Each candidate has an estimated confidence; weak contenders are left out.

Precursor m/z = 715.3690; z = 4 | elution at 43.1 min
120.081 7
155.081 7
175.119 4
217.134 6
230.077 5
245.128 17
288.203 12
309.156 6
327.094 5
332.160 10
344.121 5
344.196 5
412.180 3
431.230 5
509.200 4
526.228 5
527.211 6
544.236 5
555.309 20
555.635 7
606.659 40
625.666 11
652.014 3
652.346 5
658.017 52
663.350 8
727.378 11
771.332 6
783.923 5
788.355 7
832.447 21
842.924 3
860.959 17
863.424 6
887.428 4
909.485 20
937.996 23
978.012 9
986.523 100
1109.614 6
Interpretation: DNGGLSPFVPGPGPLQTDLHAQRSEIR (99%)
Modifications: none | Precursor error: -0.1 ppm | Matched intensity: 93% | Cleavages seen: 15 of 26
Explained peaks:
175.12 → y1
288.20 → y2
1109.61 → y9
555.31 → y9^2
663.35 → y11^2
727.38 → y12^2
783.92 → y13^2
832.45 → y14^2
860.96 → y15^2
909.49 → y16^2
606.66 → y16^3
938.00 → y17^2
625.67 → y17^3
986.52 → y18^2
658.02 → y18^3
230.08 → b2
344.12 → b4
544.24 → b6
788.36 → b8
887.43 → b9
978.01 → y18-NH3^2
327.09 → b4-NH3
526.23 → b6-H2O
527.21 → b6-NH3
771.33 → b8-NH3
155.08 → internal PG
217.13 → internal PF-CO
245.13 → internal PF
309.16 → internal PGPG
332.16 → internal SPF
344.20 → internal PFV
431.23 → internal SPFV
120.08 → Imm-F

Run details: Sample conditions: run type: standard. The peptide ions were fragmented by HCD. These are synthetic peptides, not a digest.